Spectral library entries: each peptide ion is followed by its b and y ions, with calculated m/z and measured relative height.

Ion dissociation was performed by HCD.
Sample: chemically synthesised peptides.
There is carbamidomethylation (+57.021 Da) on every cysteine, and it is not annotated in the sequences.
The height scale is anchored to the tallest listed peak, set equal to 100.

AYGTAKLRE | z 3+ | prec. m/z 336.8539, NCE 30
```
148.060 : 3% "y1"
235.108 : 8% "b2"
273.174 : 16% "y4++"
304.162 : 17% "y2"
308.692 : 35% "y5++"
359.216 : 34% "y6++"
387.727 : 97% "y7++"
417.246 : 88% "y3"
469.259 : 17% "y8++"
545.341 : 89% "y4"
616.378 : 100% "y5"
717.425 : 22% "y6"
774.447 : 46% "y7"
```

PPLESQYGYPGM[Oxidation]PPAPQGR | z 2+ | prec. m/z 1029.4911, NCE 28
```
175.119 : 4% "y1"
195.113 : 2% "b2"
232.140 : 2% "y2"
308.197 : 8% "b3"
437.239 : 29% "b4"
457.252 : 32% "y4"
524.271 : 13% "b5"
625.342 : 8% "y6"
652.330 : 18% "b6"
722.394 : 90% "y7"
815.393 : 21% "b7"
869.430 : 3% "y8"
872.415 : 8% "b8"
926.451 : 4% "y9"
980.965 : 21% "y18++"
1023.504 : 100% "y10"
1035.478 : 67% "b9"
1186.567 : 10% "y11"
1243.589 : 30% "y12"
1336.588 : 34% "b12"
1406.652 : 16% "y13"
1534.711 : 3% "y14"
1601.730 : 3% "b15"
1621.743 : 4% "y15"
```

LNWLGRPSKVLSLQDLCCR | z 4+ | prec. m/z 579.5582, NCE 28
```
175.119 : 4% "y1"
228.134 : 28% "b2"
304.636 : 5% "y4++"
335.150 : 8% "y2"
414.214 : 12% "b3"
426.179 : 7% "y6++"
495.180 : 51% "y3"
569.990 : 8% "b15+++"
576.338 : 4% "b10++"
596.978 : 16% "y15+++"
608.264 : 24% "y4"
634.673 : 28% "y16+++"
696.700 : 100% "y17+++"
723.291 : 56% "y5"
732.938 : 5% "b13++"
734.714 : 85% "y18+++"
740.420 : 7% "b6"
837.473 : 4% "b7"
851.350 : 23% "y6"
854.481 : 24% "b15++"
951.506 : 9% "y16++"
964.434 : 4% "y7"
1051.466 : 8% "y8"
1164.550 : 3% "y9"
```

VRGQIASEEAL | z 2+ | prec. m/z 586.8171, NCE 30
```
132.102 : 47% "y1"
203.139 : 50% "y2"
256.177 : 4% "b2"
313.193 : 6% "b6++"
332.182 : 6% "y3"
356.709 : 5% "b7++"
421.230 : 17% "b8++"
441.257 : 9% "b4"
485.751 : 40% "b9++"
521.270 : 7% "b10++"
554.341 : 35% "b5"
625.378 : 65% "b6"
712.410 : 37% "b7"
841.453 : 70% "b8"
970.495 : 100% "b9"
1041.532 : 38% "b10"
```

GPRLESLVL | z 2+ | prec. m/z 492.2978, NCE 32
```
132.102 : 23% "y1"
231.170 : 11% "y2"
311.183 : 4% "b3"
320.674 : 2% "b6++"
377.216 : 3% "b7++"
553.309 : 8% "b5"
640.341 : 23% "b6"
753.425 : 100% "b7"
852.494 : 31% "b8"
```

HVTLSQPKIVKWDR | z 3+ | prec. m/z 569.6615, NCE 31
```
175.119 : 25% "y1"
237.135 : 46% "b2"
338.182 : 4% "b3"
408.740 : 4% "y6++"
451.266 : 4% "b4"
476.225 : 8% "y3"
502.798 : 7% "b9++"
521.314 : 21% "y8++"
538.298 : 6% "b5"
604.320 : 15% "y4"
628.859 : 11% "y10++"
666.357 : 14% "b6"
685.401 : 8% "y11++"
703.389 : 26% "y5"
735.925 : 100% "y12++"
766.933 : 4% "b13++"
785.459 : 31% "y13++"
816.473 : 21% "y6"
891.505 : 1% "b8"
944.568 : 4% "y7"
1041.620 : 17% "y8"
1256.711 : 1% "y10"
```

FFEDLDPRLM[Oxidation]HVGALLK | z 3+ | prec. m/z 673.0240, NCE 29
```
147.113 : 5% "y1"
260.197 : 3% "y2"
295.144 : 17% "b2"
424.187 : 3% "b3"
501.340 : 3% "y5"
539.214 : 3% "b4"
625.874 : 100% "y11++"
683.387 : 3% "y12++"
739.929 : 5% "y13++"
767.325 : 3% "b6"
797.443 : 14% "y14++"
861.964 : 44% "y15++"
935.498 : 11% "y16++"
```

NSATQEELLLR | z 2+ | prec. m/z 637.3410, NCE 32
```
175.119 : 33% "y1"
202.082 : 75% "b2"
273.119 : 35% "b3"
288.203 : 30% "y2"
374.167 : 10% "b4"
401.287 : 24% "y3"
450.761 : 2% "y7++"
501.285 : 5% "y8++"
502.226 : 1% "b5"
514.371 : 25% "y4"
580.320 : 1% "y10++"
631.268 : 2% "b6"
643.414 : 42% "y5"
772.456 : 71% "y6"
900.515 : 53% "y7"
1001.563 : 100% "y8"
1072.600 : 46% "y9"
1159.632 : 4% "y10"
```

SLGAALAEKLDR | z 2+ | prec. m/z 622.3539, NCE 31
```
175.119 : 23% "y1"
201.123 : 29% "b2"
258.145 : 43% "b3"
290.146 : 6% "y2"
329.182 : 22% "b4"
366.206 : 4% "y6++"
400.219 : 21% "b5"
403.230 : 9% "y3"
422.748 : 11% "y7++"
458.267 : 22% "y8++"
493.785 : 19% "y9++"
513.303 : 7% "b6"
522.296 : 100% "y10++"
531.325 : 17% "y4"
578.838 : 15% "y11++"
584.340 : 3% "b7"
660.367 : 23% "y5"
713.383 : 2% "b8"
731.405 : 58% "y6"
844.489 : 38% "y7"
915.526 : 36% "y8"
986.563 : 6% "y9"
1043.584 : 47% "y10"
1069.589 : 4% "b11"
```

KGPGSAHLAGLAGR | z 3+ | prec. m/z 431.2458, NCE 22
```
175.119 : 2% "y1"
186.124 : 5% "b2"
232.140 : 4% "y2"
303.178 : 13% "y3"
318.167 : 80% "b7++"
329.206 : 11% "y7++"
374.709 : 64% "b8++"
397.735 : 6% "y8++"
410.227 : 58% "b9++"
416.262 : 8% "y4"
433.254 : 2% "y9++"
438.738 : 16% "b10++"
473.283 : 79% "y5"
476.770 : 2% "y10++"
495.280 : 6% "b11++"
498.267 : 9% "b6"
505.281 : 5% "y11++"
530.799 : 3% "b12++"
544.320 : 97% "y6"
553.807 : 41% "y12++"
582.318 : 100% "y13++"
635.326 : 46% "b7"
657.404 : 22% "y7"
794.463 : 2% "y8"
```

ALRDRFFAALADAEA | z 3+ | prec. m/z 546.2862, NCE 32
```
219.098 : 2% "y2"
456.257 : 3% "b4"
524.788 : 5% "b9++"
581.330 : 11% "b10++"
612.358 : 7% "b5"
616.849 : 9% "b11++"
674.362 : 100% "b12++"
709.881 : 34% "b13++"
774.402 : 15% "b14++"
```